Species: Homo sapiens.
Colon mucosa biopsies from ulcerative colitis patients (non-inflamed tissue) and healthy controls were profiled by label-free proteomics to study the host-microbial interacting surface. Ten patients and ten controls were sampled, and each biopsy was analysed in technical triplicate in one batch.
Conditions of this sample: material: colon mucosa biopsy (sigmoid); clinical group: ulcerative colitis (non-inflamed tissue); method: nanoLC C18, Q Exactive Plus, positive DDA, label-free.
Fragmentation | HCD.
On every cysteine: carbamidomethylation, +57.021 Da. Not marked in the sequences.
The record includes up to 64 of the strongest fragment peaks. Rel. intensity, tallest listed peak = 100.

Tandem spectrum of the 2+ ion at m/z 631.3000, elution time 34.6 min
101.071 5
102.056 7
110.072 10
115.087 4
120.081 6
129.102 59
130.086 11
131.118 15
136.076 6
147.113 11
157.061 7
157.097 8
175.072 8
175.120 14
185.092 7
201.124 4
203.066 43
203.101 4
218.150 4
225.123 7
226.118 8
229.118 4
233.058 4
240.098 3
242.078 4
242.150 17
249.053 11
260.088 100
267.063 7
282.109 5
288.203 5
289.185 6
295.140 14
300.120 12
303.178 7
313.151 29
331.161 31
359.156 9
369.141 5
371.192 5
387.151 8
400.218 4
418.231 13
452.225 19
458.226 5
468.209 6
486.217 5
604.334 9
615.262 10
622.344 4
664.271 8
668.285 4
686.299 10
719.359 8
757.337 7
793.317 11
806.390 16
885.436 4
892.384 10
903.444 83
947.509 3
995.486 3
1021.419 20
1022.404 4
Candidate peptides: {"SDGVPSDSVEAAK": "99%"}
PTMs: none
Chemical formula: C51H84N14O23
Calculated mass: 1260.5834 Da
Mass error: +1.6 ppm
Protein: Nucleosome assembly protein 1-like 4 (NAP1L4, Q99733)
Position in protein: 7-19
Species: Homo sapiens
Measured neutral mass: 1260.585 Da
Fragment ions: 147.113 [y1] | 218.150 [y2] | 289.185 [y3] | 418.231 [y4] | 604.334 [y6] | 719.359 [y7] | 806.390 [y8] | 903.444 [y9] | 452.225 [y9++] | 203.066 [b2] | 260.088 [b3] | 359.156 [b4] | 129.102 [y1-H2O] | 130.086 [y1-NH3] | 201.124 [y2-NH3] | 400.218 [y4-H2O] | 885.436 [y9-H2O] | 242.078 [b3-H2O] | 175.072 [a2] | 331.161 [a4] | 157.097 [int. GV] | 185.092 [int. PS] | 229.118 [int. VE] | 282.109 [int. PSD-H2O] | 300.120 [int. PSD] | 371.192 [int. VEAA] | 387.151 [int. PSDS] | 486.217 [int. PSDSV] | 615.262 [int. PSDSVE] | 102.056 [E immonium]